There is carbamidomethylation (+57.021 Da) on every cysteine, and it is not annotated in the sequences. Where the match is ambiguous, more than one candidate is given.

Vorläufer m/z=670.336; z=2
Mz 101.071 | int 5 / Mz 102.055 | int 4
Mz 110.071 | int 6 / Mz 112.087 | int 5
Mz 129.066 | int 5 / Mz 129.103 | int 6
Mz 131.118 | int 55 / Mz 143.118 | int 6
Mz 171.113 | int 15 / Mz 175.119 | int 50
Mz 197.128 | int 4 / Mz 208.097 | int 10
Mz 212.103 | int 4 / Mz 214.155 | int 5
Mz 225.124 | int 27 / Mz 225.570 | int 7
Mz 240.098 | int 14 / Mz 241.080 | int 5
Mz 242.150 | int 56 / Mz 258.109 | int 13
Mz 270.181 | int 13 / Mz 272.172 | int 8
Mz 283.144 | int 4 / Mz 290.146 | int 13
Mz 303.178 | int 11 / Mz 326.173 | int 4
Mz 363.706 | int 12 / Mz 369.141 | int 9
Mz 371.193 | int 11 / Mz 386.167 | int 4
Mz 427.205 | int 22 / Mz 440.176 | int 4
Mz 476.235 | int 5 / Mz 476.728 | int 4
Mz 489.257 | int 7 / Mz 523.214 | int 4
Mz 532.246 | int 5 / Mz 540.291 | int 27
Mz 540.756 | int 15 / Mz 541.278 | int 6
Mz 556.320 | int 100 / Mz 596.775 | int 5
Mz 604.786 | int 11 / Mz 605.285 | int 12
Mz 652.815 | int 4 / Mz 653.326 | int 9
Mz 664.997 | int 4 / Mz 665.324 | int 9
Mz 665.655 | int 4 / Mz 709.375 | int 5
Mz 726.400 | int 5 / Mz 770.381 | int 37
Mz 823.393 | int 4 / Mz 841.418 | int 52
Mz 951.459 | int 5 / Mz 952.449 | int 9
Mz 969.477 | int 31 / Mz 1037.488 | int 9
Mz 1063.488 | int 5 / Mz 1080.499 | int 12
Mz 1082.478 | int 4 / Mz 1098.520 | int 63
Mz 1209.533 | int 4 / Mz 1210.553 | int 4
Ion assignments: y1+ at 175.119, y2+ at 290.146, y3+ at 427.205, y4+ at 540.291, y6+ at 770.381, y7+ at 841.418, y8+ at 969.477, y9+ at 1098.520, b2+ at 242.150, b3+ at 371.193, y8-H2O+ at 951.459, y8-NH3+ at 952.449, y8-H2O++ at 476.235, y8-NH3++ at 476.728, y9-H2O+ at 1080.499, y9-H2O++ at 540.756, y10-H2O++ at 604.786, y10-NH3++ at 605.285, b2-NH3+ at 225.124, b6-H2O+ at 653.326, a2+ at 214.155, int. QE-H2O at 240.098, int. QE at 258.109, int. QEQ at 386.167, immonium Q at 101.071, immonium E at 102.055, immonium H at 110.071, immonium R-NH3 at 112.087
Sequences that fit:
* LQEQATELHDR, 99%
Explained intensity: 59%
Bond coverage: 8 of 10
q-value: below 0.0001
Observed mass: 1338.657 Da
Residues whose order the peaks leave open: L1-Q2, T6-E7

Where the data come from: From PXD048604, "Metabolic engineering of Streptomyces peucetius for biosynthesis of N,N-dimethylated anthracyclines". The sample was prepared from Streptomyces peucetius subsp. caesius. Protease: trypsin. Peptides were fragmented with HCD and the spectra were recorded on Q Exactive HF.